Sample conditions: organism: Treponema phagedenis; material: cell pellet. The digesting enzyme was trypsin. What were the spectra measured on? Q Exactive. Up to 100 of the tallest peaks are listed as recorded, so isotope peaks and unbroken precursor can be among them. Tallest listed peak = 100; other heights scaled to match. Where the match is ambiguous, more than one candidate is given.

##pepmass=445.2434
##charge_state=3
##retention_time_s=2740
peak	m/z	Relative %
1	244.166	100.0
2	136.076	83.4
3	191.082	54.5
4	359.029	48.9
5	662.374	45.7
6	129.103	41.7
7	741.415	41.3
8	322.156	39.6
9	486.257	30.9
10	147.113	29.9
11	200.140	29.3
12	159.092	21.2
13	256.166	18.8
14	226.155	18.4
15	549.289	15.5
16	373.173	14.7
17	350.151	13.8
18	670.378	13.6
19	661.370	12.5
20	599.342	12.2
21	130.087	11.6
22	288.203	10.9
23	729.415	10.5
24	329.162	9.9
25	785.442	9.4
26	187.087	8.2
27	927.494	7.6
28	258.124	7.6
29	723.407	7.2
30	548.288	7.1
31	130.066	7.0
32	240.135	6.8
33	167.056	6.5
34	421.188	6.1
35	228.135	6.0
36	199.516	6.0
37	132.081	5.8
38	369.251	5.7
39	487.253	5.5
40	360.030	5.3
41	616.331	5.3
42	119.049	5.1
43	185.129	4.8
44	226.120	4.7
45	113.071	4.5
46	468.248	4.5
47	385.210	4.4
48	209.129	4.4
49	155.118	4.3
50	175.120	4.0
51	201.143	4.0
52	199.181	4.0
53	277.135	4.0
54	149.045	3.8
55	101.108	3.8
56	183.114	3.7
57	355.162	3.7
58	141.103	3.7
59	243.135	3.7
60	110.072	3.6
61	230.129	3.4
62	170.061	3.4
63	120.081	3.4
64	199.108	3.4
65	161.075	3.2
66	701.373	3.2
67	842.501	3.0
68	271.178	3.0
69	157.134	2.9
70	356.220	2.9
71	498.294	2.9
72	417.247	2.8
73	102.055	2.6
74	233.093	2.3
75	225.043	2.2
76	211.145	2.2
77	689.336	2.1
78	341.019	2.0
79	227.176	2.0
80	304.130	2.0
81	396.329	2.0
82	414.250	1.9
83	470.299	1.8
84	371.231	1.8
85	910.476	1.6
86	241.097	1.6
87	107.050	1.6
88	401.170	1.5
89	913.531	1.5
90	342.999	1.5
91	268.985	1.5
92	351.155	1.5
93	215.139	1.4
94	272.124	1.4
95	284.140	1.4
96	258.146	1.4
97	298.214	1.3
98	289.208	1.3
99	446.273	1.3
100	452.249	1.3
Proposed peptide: YWAAILEKDPK
Chance of being right: 99%
Modifications: none
Monoisotopic mass: 1332.7078 Da
Mass error: +0.4 ppm
Intensity explained: 48%
Bonds covered: 7 of 10
Measured neutral mass: 1332.708 Da
Peaks accounted for:
  147.113 y1
  244.166 y2
  616.331 y5
  729.415 y6
  842.501 y7
  913.531 y8
  350.151 b2
  421.188 b3
  129.103 y1-H2O
  130.087 y1-NH3
  226.155 y2-H2O
  322.156 a2
  256.166 int. AAI
  298.214 int. AIL
  329.162 int. WAA
  355.162 int. EKD-H2O
  356.220 int. ILE
  369.251 int. AAIL
  371.231 int. LEK
  373.173 int. EKD
  486.257 int. LEKD
  101.108 immonium K
  102.055 immonium E
  136.076 immonium Y
  159.092 immonium W
  351.155 b2 13C